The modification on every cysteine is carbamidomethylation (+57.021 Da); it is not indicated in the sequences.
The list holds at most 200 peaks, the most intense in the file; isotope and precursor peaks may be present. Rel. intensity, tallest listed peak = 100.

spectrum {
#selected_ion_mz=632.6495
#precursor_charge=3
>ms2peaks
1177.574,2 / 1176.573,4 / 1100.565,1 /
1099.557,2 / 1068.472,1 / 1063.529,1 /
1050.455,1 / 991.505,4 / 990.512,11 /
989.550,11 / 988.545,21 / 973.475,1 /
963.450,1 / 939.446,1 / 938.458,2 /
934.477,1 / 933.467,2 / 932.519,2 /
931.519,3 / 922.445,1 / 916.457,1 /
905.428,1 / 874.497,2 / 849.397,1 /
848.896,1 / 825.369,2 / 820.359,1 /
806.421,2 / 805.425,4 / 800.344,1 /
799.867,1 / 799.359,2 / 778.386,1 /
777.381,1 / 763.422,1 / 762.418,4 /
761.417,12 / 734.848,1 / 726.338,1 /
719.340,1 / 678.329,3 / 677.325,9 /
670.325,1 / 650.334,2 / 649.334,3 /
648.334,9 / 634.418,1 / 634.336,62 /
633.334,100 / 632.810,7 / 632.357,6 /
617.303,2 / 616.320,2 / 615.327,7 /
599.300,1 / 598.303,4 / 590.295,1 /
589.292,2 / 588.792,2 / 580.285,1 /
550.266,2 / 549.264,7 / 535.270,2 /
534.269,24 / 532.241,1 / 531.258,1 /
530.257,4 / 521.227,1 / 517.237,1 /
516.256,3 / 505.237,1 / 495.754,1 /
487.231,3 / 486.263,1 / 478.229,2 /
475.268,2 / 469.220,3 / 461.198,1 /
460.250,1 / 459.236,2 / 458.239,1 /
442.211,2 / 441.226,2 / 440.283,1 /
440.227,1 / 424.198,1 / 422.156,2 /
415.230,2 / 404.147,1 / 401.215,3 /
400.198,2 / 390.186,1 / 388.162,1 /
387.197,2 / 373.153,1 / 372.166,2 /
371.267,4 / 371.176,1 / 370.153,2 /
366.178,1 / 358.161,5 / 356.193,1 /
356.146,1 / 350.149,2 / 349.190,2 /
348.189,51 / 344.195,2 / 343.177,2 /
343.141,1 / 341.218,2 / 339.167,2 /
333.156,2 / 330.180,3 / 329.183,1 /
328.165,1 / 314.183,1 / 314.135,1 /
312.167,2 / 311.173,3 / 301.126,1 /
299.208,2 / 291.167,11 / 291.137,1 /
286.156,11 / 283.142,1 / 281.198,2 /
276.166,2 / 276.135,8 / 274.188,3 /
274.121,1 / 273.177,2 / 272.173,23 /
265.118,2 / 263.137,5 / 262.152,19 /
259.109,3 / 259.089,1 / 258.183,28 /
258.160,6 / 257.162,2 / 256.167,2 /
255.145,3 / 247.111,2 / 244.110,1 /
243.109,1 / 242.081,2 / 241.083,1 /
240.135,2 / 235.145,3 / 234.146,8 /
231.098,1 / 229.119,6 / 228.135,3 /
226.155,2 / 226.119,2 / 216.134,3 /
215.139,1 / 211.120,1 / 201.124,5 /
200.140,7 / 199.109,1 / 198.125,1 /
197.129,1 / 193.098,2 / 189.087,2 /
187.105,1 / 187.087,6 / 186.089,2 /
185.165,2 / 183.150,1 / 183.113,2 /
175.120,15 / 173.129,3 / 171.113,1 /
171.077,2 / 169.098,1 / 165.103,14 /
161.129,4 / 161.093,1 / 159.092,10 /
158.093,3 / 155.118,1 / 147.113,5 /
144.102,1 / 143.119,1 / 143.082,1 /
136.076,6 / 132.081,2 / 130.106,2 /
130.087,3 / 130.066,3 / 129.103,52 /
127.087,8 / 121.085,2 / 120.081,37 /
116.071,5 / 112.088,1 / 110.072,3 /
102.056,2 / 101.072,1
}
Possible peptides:
* AKVEEYWGQKFEEPR, probability 99%
Calculated monoisotopic mass: 1894.9214 Da; Error: +2.8 ppm; Bond coverage: 13 of 14; From protein: Sulfite reductase [NADPH] subunit beta (cys-4, Q7S8U6); Position in protein: 1279-1293; Taxon: Neurospora crassa; Stretches of unproven order: A1-K2
Peak annotations:
| m/z | ion |
|---|---|
| 101.072 | immonium Q |
| 102.056 | immonium E |
| 112.088 | immonium R-NH3 |
| 120.081 | immonium F |
| 121.085 | immonium F M+1 |
| 136.076 | immonium Y |
| 158.093 | y1-NH3 |
| 159.092 | immonium W |
| 175.120 | y1 |
| 183.113 | b2-NH3 |
| 200.140 | b2 |
| 255.145 | y2-NH3 |
| 272.173 | y2 |
| 273.177 | y2 M+1 |
| 281.198 | b3-H2O |
| 299.208 | b3 |
| 314.183 | internal GQK |
| 339.167 | y5^2 |
| 356.146 | internal EEP |
| 358.161 | internal VEE |
| 372.166 | internal WGQ |
| 401.215 | y3 |
| 404.147 | internal EEY-H2O |
| 422.156 | internal EEY |
| 458.239 | y7-H2O^2 |
| 487.231 | y8-NH3^2 |
| 495.754 | y8^2 |
| 521.227 | internal VEEY |
| 530.257 | y4 |
| 531.258 | y4 M+1 |
| 580.285 | y9-NH3^2 |
| 588.792 | y9^2 |
| 589.292 | y9^2 M+1 |
| 670.325 | y10^2 |
| 677.325 | y5 |
| 678.329 | y5 M+1 |
| 726.338 | y11-NH3^2 |
| 734.848 | y11^2 |
| 799.359 | y12^2 |
| 799.867 | y12^2 M+1 |
| 805.425 | y6 |
| 806.421 | y6 M+1 |
| 848.896 | y13^2 |
| 849.397 | y13^2 M+1 |
| 916.457 | y7-NH3 |
| 933.467 | y7 |
| 934.477 | y7 M+1 |
| 963.450 | b8 |
| 973.475 | y8-NH3 |
| 990.512 | y8 |
| 1176.573 | y9 |
| 1177.574 | y9 M+1 |

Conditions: The sample under study is from Neurospora crassa. The protease here was trypsin. The spectra were recorded on Q Exactive.